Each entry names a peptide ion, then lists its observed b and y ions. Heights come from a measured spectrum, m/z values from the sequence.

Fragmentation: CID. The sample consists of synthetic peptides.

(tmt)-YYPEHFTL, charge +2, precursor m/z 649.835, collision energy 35
380.218 1 <y_3>, 393.234 1 <b_1>, 460.229 100 <b_5++>, 517.277 4 <y_4>, 533.763 62 <b_6++>
556.297 8 <b_2>, 584.287 44 <b_7++>, 743.372 2 <y_6>, 782.392 28 <b_4>, 919.451 16 <b_5>
1066.520 1 <b_6>

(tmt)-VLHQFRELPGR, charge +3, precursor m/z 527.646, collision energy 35
175.119 7 <y_1>, 290.194 4 <b_3++>, 329.239 22 <b_1>, 354.224 18 <b_4++>, 364.214 1 <y_6++>
427.758 4 <b_5++>, 437.748 5 <y_7++>, 442.277 36 <y_4>, 501.778 5 <y_8++>, 505.809 100 <b_6++>
570.307 29 <y_9++>, 571.320 17 <y_5>, 579.382 23 <b_3>, 626.849 25 <y_10++>, 675.398 5 <b_9++>
703.909 44 <b_10++>, 707.440 4 <b_4>, 727.421 3 <y_6>, 854.509 2 <b_5>

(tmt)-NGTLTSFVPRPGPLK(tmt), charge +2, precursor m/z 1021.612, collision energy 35
344.213 12 <b_1>, 376.276 15 <y_1>, 401.235 6 <b_2>, 502.282 19 <b_3>, 546.858 2 <y_8++>
586.413 8 <y_3>, 615.366 23 <b_4>, 620.392 2 <y_9++>, 643.434 10 <y_4>, 651.872 6 <b_10++>
663.908 4 <y_10++>, 714.432 4 <y_11++>, 716.414 23 <b_5>, 740.487 29 <y_5>, 770.974 6 <y_12++>
777.435 6 <b_13++>, 803.446 25 <b_6>, 821.498 4 <y_13++>, 833.978 10 <b_14++>, 850.009 10 <y_14++>
896.588 10 <y_6>, 950.514 33 <b_7>, 993.641 100 <y_7>, 1049.583 48 <b_8>, 1092.709 25 <y_8>
1146.636 2 <b_9>, 1239.777 19 <y_9>, 1302.737 15 <b_10>, 1326.810 33 <y_10>, 1427.857 31 <y_11>
1540.941 10 <y_12>, 1641.989 4 <y_13>, 1666.948 6 <b_14>, 1699.010 10 <y_14>

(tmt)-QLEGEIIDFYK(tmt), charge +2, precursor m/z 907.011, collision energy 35
358.229 19 <b_1>, 376.276 22 <y_1>, 471.313 13 <b_2>, 539.339 17 <y_2>, 600.355 27 <b_3>
657.377 6 <b_4>, 671.858 2 <y_9++>, 686.407 100 <y_3>, 728.400 3 <y_10++>, 786.419 52 <b_5>
801.434 27 <y_4>, 899.504 7 <b_6>, 914.518 12 <y_5>, 1012.588 19 <b_7>, 1027.603 21 <y_6>
1127.615 90 <b_8>, 1156.645 4 <y_7>, 1213.667 33 <y_8>, 1274.683 12 <b_9>, 1342.709 18 <y_9>
1437.746 13 <b_10>, 1455.793 22 <y_10>

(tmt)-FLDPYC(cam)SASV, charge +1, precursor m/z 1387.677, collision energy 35
490.323 7 <b_2>, 605.350 100 <b_3>, 702.402 1 <b_4>, 783.334 10 <y_7>, 865.466 10 <b_5>
898.361 1 <y_8>, 1025.496 12 <b_6>, 1112.528 14 <b_7>, 1183.566 24 <b_8>, 1270.598 26 <b_9>

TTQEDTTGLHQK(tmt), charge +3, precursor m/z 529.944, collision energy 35
203.103 6 <b_2>, 321.200 3 <y_3++>, 331.161 1 <b_3>, 376.276 5 <y_1>, 377.742 1 <y_4++>
406.253 10 <y_5++>, 456.777 51 <y_6++>, 460.204 5 <b_4>, 504.334 5 <y_2>, 507.301 9 <y_7++>
564.814 29 <y_8++>, 575.231 3 <b_5>, 606.778 3 <b_11++>, 629.335 55 <y_9++>, 676.278 1 <b_6>
693.365 100 <y_10++>, 743.889 3 <y_11++>

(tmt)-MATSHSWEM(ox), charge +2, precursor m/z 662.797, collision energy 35
295.096 5 <y_2>, 361.211 1 <b_1>, 379.197 3 <b_5++>, 422.713 15 <b_6++>, 432.248 2 <b_2>
481.175 8 <y_3>, 482.695 2 <y_8++>, 515.753 10 <b_7++>, 533.295 3 <b_3>, 568.207 7 <y_4>
580.274 100 <b_8++>, 620.328 7 <b_4>, 705.266 3 <y_5>, 757.386 20 <b_5>, 792.298 1 <y_6>
844.418 20 <b_6>, 964.383 1 <y_8>, 1030.498 11 <b_7>, 1159.540 2 <b_8>

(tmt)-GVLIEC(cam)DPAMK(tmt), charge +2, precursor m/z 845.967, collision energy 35
287.192 2 <b_1>, 376.276 6 <y_1>, 386.260 9 <b_2>, 499.344 14 <b_3>, 507.316 7 <y_2>
612.428 11 <b_4>, 675.406 100 <y_4>, 741.471 11 <b_5>, 790.433 3 <y_5>, 901.501 3 <b_6>
950.464 8 <y_6>, 1016.528 78 <b_7>, 1079.506 12 <y_7>, 1184.618 3 <b_9>, 1192.590 6 <y_8>
1305.674 5 <y_9>, 1315.659 4 <b_10>, 1404.743 1 <y_10>